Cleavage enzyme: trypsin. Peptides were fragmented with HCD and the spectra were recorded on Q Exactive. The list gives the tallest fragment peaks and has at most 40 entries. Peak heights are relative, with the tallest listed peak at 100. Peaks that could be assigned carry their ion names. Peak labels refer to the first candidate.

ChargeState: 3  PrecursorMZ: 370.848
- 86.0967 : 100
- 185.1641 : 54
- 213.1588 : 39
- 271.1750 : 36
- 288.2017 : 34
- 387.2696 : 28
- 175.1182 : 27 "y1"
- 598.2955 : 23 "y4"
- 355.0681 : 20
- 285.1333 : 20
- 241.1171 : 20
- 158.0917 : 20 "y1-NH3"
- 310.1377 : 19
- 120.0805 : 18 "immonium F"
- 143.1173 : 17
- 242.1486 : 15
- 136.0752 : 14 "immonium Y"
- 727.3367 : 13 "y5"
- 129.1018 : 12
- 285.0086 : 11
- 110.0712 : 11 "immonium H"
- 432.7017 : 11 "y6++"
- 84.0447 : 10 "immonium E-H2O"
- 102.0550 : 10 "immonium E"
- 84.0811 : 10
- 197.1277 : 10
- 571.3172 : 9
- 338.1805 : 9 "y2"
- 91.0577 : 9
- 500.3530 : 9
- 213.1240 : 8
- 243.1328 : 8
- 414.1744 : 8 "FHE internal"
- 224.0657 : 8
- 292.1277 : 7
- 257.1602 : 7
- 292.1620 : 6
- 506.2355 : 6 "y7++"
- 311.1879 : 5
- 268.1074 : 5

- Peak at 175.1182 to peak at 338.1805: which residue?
  The gap is 163.0623, which matches tyrosine (Y), residue mass 163.0633.

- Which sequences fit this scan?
  #1 VFHEPYYR, probability 0.99